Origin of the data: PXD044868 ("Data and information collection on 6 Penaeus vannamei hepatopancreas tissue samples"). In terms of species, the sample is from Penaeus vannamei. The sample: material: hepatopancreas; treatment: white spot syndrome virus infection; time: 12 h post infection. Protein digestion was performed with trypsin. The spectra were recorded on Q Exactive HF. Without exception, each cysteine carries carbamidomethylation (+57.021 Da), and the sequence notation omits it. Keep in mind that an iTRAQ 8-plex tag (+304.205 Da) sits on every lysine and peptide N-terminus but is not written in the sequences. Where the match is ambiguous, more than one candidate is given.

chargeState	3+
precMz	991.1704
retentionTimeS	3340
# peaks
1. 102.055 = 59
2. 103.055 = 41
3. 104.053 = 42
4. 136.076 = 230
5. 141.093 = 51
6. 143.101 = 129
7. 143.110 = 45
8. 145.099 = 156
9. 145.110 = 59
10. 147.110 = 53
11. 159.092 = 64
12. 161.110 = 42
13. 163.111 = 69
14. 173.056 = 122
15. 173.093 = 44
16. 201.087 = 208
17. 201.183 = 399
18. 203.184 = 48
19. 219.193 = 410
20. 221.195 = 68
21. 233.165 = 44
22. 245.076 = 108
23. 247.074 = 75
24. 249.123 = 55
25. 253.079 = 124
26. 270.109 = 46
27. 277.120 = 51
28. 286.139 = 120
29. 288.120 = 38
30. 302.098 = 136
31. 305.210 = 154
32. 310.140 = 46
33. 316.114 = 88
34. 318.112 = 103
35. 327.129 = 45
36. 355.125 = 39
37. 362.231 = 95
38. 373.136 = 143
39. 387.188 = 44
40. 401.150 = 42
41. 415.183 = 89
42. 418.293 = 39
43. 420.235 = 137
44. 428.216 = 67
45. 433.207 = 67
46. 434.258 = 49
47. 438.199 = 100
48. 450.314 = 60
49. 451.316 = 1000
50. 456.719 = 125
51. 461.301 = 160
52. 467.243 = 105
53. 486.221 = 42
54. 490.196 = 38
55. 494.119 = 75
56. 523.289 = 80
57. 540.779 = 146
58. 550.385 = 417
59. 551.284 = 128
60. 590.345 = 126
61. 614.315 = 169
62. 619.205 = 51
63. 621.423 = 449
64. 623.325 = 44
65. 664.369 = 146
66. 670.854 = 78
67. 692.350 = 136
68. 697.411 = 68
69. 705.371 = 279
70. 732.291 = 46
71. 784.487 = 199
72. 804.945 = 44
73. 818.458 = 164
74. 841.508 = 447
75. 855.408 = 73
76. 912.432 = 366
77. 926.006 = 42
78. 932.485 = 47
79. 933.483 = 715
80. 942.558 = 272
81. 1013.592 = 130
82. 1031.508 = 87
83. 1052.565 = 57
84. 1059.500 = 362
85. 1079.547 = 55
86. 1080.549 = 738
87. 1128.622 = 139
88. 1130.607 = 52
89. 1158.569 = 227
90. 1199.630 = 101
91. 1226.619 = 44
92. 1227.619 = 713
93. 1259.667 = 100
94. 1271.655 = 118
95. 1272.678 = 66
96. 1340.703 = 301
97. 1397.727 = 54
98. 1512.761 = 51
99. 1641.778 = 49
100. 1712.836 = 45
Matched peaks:
451.32 → y1 +K
550.39 → y2 +V
621.42 → y3 +A
784.49 → y4 +Y
841.51 → y5 +G
942.56 → y6 +T
1013.59 → y7 +A
1128.62 → y8 +D
1259.67 → y9 +M
362.23 → b1 +G
461.30 → b2 +V
590.35 → b3 +E
705.37 → b4 +D
818.46 → b5 +L
933.48 → b6 +D
1080.55 → b7 +F
1227.62 → b8 +F
1340.70 → b9 +I
1397.73 → b10 +G
1512.76 → b11 +D
1641.78 → b12 +E
1712.84 → b13 +A
1199.63 → a8
173.06 → GD internal
173.09 → AT internal
201.09 → EA internal
245.08 → ED internal
247.07 → MD internal
270.11 → DAT-H2O internal
286.14 → IGD internal
288.12 → DAT internal
302.10 → GDE internal
316.11 → DEA internal
318.11 → AMD internal
373.14 → GDEA internal
415.18 → IGDE internal
433.21 → FIGD internal
102.06 → imm. E
104.05 → imm. M
136.08 → imm. Y
305.21 → tag ion
Possible peptides:
1. GVEDLDFFIGDEAMDATGYAVK (prob. 0.99)
Chemical formula: C119[13C]14H203N29[15N]2O43S
Calculated mass: 2970.4782 Da
Precursor mass error: +3.8 ppm
Bonds covered: 21 of 21
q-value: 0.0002
Organism: Penaeus vannamei
Observed mass: 2970.489 Da
Order taken from the database: none